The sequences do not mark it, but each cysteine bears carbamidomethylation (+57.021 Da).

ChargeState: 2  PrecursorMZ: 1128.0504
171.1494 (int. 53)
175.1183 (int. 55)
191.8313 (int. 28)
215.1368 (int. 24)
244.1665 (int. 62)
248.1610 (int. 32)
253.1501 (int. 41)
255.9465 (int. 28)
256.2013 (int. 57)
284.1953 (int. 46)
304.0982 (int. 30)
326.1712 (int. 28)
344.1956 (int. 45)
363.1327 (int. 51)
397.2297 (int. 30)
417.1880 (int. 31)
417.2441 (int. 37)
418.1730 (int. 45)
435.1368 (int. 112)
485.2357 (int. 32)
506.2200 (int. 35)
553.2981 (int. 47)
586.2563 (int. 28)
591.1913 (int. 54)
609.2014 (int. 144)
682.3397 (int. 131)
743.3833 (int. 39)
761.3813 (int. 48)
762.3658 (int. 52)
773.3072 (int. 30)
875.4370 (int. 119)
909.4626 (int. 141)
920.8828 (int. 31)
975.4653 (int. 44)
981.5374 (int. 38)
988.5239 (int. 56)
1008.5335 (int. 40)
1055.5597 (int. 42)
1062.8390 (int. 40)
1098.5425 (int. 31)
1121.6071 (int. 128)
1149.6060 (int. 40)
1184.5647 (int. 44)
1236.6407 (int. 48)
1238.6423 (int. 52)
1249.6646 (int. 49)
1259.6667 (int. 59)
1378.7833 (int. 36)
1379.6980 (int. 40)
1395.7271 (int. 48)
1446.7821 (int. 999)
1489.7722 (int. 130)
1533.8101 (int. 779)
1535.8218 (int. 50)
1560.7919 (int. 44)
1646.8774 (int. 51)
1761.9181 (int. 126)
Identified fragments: 248.1610: y2+ | 326.1712: int. PLD | 363.1327: b4+ | 435.1368: int. MGMD | 553.2981: y5+ | 591.1913: b6-H2O+ | 609.2014: b6+ | 682.3397: y6+ | 909.4626: y8+ | 1008.5335: y9+ | 1121.6071: y10+ | 1236.6407: y11+ | 1446.7821: y13+ | 1533.8101: y14+ | 1646.8774: y15+ | 1761.9181: y16+
Leading candidate: SSMGMDISPLDLVNIESFATK (prob. 0.99)
Mods: none
Calculated mass: 2254.0861 Da
Precursor error: +0.1 ppm
Backbone bonds with an ion: 12 of 20
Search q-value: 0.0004
Measured neutral mass: 2254.086 Da

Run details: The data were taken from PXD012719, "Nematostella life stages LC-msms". Origin (species): Nematostella vectensis. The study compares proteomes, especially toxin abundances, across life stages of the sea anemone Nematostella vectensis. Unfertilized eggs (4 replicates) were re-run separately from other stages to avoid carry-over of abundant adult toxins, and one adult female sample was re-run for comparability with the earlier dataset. Proteins were digested with trypsin. The data come from Q Exactive. Fragment m/z values are singly charged equivalents where a charge could be assigned, and as recorded otherwise.